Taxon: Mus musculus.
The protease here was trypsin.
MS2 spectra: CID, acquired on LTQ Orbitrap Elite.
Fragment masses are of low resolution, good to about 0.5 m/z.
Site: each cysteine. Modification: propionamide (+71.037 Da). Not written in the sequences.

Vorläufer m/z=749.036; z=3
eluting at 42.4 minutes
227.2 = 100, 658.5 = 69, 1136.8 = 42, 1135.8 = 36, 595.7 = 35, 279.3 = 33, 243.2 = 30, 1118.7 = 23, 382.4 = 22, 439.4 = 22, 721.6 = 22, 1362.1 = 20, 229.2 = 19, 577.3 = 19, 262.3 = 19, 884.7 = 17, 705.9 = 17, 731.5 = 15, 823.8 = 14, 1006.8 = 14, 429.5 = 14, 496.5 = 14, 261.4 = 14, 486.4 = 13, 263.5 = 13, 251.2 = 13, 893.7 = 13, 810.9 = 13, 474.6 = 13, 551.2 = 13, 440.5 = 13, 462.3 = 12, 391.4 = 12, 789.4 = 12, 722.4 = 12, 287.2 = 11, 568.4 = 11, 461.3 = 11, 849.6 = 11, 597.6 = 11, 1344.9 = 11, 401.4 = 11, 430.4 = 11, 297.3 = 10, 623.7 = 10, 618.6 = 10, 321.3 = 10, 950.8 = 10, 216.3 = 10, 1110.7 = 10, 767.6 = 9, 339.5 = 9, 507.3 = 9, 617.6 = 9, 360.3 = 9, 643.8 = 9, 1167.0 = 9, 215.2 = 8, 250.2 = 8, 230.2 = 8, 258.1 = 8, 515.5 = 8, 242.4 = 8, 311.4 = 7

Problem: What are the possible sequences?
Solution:
- LPTEPEPELEPEPEPVAESR: 0.99

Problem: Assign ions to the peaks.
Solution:
| m/z | ion |
|---|---|
| 262.3 | y2 |
| 391.4 | y3 |
| 462.3 | y4 |
| 658.5 | y6 |
| 884.7 | y8 |
| 1110.7 | y10 |
| 893.7 | b8 |
| 1006.8 | b9 |
| 1135.8 | b10 |
| 568.4 | b10^2+ |

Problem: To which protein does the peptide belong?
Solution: Sperm equatorial segment protein 1 (Spesp1, Q9D5A0), residues 153 to 172.

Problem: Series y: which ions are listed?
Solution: y2, y3, y4, y6, y8 and y10.

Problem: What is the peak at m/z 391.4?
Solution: What appears at m/z 391.4 is y3, namely the last 3 residues (ESR), charge 1+.